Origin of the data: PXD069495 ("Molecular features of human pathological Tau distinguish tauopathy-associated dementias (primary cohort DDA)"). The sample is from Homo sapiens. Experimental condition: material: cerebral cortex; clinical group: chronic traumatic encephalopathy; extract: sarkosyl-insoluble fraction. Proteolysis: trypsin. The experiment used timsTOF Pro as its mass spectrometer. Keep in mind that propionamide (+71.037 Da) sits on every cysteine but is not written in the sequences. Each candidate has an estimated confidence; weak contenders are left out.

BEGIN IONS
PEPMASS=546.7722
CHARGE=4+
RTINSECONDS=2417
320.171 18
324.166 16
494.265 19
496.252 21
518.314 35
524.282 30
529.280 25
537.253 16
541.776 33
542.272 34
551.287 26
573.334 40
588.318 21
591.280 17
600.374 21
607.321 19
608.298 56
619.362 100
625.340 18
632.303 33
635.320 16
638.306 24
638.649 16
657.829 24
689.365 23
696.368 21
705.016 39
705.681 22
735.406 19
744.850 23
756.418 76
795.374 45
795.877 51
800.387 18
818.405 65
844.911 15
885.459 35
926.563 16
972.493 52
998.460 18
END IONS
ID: ASISHVTCVDQSEHTMVLR (very high, 99%)
Molecular formula: C90H150N28O31S2 | Calculated monoisotopic mass: 2183.0463 Da | Mass error: +6.1 ppm | Intensity explained: 57% | Bonds covered: 12 of 18 | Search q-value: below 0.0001 | Organism: Homo sapiens | Measured neutral mass: 2183.060 Da | Order taken from the database: S2-I3, S4-H5, D10-Q11, M16-R19
Peak annotations:
* 324.166 = int SHV
* 496.252 = b5
* 518.314 = y4
* 541.776 = y9-H2O²⁺
* 542.272 = parent-H2O⁴⁺
* 608.298 = y10²⁺
* 619.362 = y5
* 638.306 = y16³⁺
* 657.829 = y11²⁺
* 696.368 = b7
* 705.016 = y18³⁺
* 744.850 = y12²⁺
* 756.418 = y6
* 795.374 = y13²⁺
* 795.877 = y13²⁺ iso1
* 844.911 = y14²⁺
* 885.459 = y7
* 972.493 = y8